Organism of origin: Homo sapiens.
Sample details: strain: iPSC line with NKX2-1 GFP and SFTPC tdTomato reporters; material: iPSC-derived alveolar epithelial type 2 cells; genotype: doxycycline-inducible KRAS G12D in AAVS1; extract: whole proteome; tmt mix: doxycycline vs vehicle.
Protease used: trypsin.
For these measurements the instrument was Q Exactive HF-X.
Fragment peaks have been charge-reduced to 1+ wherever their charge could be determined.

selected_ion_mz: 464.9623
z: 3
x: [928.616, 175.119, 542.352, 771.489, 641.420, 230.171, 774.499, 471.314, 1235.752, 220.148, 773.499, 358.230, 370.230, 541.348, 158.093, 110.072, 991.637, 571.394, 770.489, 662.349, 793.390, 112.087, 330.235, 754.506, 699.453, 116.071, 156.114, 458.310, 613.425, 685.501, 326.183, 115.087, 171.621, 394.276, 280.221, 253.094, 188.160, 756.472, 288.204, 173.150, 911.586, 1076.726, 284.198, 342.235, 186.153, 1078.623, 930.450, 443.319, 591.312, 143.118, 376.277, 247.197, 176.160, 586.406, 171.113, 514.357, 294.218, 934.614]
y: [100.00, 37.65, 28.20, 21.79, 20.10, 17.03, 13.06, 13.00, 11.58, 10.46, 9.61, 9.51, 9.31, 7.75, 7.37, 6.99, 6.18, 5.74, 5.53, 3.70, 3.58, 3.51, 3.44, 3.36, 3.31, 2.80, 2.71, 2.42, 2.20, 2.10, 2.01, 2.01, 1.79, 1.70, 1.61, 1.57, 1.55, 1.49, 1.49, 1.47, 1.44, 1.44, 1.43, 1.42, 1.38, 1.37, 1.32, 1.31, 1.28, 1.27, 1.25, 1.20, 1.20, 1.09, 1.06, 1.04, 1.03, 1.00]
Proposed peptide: (tmt)-K(tmt)VTFGLNR (0.90)
Modified residues: a TMT 6/10/11-plex tag on the N-terminus and a TMT 6/10/11-plex tag on K1
Precursor mass error: -0.3 ppm
Explained intensity: 18%
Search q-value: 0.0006
Protein match: Ribosomal RNA processing protein 1 homolog B (RRP1B, Q14684)
Neutral mass: 1391.865 Da
Peak annotations: Imm-R-NH3 = 112.087, y1-NH3 = 158.093, y1 = 175.119, tag ion = 230.171, b1^2 = 294.218, b3^2 = 394.276, b4 = 934.614, b5 = 991.637